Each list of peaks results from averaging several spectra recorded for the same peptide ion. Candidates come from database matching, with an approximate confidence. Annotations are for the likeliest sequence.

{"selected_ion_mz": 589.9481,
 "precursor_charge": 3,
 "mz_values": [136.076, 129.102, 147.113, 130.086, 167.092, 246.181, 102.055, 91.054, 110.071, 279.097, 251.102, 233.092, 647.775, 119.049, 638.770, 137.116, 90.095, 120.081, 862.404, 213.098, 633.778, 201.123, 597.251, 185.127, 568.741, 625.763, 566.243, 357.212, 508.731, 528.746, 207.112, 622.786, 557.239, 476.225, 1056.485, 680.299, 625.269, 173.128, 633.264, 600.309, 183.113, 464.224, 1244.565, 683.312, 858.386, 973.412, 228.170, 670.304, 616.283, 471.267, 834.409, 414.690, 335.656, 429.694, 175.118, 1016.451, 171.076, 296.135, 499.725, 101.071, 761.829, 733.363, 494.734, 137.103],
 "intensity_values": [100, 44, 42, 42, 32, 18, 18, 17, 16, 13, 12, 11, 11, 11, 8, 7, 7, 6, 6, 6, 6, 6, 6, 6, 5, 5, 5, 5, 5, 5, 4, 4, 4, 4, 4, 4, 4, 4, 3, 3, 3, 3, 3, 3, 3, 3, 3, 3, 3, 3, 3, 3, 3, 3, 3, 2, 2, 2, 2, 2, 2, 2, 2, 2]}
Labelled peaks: 102.06 imm E, 110.07 imm H, 120.08 imm F, 129.10 y_1-H2O, 130.09 y_1-NH3, 136.08 imm Y, 147.11 y_1, 173.13 internal TV-CO, 183.11 internal TV-H2O, 201.12 internal TV, 228.17 y_2-H2O, 246.18 y_2, 251.10 a_2, 279.10 b_2, 296.14 internal TH[Carbamidomethyl], 357.21 y_3-H2O, 476.23 internal GRFD, 568.74 b_9²⁺, 597.25 b_10²⁺, 638.77 b_11-H2O²⁺, 647.78 b_11²⁺, 761.83 b_13²⁺
First choice: YDSTH[Carbamidomethyl]GRFDGTVEVK, probability 70%; alternatively YDSTHGRFD[Carbamidomethyl]GTVEVK, probability 20%
From protein: Glyceraldehyde-3-phosphate dehydrogenase A (gapA, P0A9B2); Location: 47-61

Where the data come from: Taxon: Escherichia coli. The fragmentation method was HCD.